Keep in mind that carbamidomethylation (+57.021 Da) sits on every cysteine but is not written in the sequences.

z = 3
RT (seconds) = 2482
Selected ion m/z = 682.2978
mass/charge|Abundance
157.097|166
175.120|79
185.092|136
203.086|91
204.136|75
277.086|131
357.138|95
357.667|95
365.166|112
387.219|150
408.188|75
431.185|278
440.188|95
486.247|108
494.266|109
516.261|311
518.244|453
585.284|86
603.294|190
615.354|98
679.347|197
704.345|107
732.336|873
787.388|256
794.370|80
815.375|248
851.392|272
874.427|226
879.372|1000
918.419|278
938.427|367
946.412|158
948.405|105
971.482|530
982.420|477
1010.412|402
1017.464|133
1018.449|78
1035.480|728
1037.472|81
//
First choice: RVMESEM(ox)MPSGDGQTM(ox)VK [99%]
Share of listed intensity explained: 86%
Bond coverage: 11 of 17
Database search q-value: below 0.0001
Order taken from the database: R1-M3, G13-Q14, T15-K18
Annotation: internal PS-CO (157.097), internal PS (185.092), internal EM(ox) (277.086), b6-H2O++ (357.667), b3+ (387.219), b7-H2O++ (431.185), b7++ (440.188), y10-CH4SO++ (486.247), y4+ (494.266), b4+ (516.261), y10++ (518.244), b5-H2O+ (585.284), b5+ (603.294), y6+ (679.347), a6+ (704.345), b6+ (732.336), y7+ (794.370), b7-CH4SO+ (815.375), y8+ (851.392), y9-CH4SO+ (874.427), b7+ (879.372), y9+ (938.427), b8-CH4SO+ (946.412), y10-CH4SO+ (971.482), a8+ (982.420), b8+ (1010.412), y10-H2O+ (1017.464), y10-NH3+ (1018.449), y10+ (1035.480)

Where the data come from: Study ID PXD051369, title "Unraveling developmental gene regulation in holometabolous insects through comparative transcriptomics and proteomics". Sample organism: Bombyx mori. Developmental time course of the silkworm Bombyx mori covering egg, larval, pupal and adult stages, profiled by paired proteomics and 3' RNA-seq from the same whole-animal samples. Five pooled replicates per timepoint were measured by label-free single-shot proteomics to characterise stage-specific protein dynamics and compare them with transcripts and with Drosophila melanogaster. Conditions of this sample: material: whole animal; time: pupa, day 3 post-pupation; stage: pupa. The sample was digested using trypsin. Mass spectrometer: Orbitrap Exploris 480. Fragmentation method: HCD.